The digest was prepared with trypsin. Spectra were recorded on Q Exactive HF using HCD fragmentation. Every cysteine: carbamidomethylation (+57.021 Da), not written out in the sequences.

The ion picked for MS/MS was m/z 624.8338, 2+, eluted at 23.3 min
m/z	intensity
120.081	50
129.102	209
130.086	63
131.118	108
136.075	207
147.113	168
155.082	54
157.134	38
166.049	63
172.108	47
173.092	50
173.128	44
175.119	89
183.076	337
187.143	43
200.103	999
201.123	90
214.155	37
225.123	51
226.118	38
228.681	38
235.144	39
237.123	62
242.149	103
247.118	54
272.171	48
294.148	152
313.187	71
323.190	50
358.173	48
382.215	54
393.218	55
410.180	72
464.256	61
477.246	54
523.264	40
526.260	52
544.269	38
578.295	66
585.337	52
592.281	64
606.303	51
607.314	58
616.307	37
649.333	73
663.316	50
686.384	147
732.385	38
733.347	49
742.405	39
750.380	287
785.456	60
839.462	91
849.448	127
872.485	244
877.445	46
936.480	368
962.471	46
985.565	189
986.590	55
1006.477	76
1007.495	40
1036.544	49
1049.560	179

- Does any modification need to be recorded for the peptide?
  Modified: yes (oxidation on M11).

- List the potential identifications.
  AQISVTANAVM[+15.9949]K
Posterior probability: 99%

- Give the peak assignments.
  y1-H2O	129.102
y1-NH3	130.086
y1	147.113
internal TA-H2O	155.082
a2	172.108
internal TA	173.092
internal IS-CO	173.128
b2-NH3	183.076
b2	200.103
internal IS	201.123
internal QI-CO	214.155
internal QI	242.149
y2	294.148
b3	313.187
internal TANA	358.173
y3	393.218
y4	464.256
y5	578.295
y6-CH4SO	585.337
y6	649.333
y7-CH4SO	686.384
y7-NH3	733.347
y7	750.380
y8-CH4SO	785.456
y8	849.448
y9-CH4SO	872.485
y9	936.480
y10-CH4SO	985.565
y10	1049.560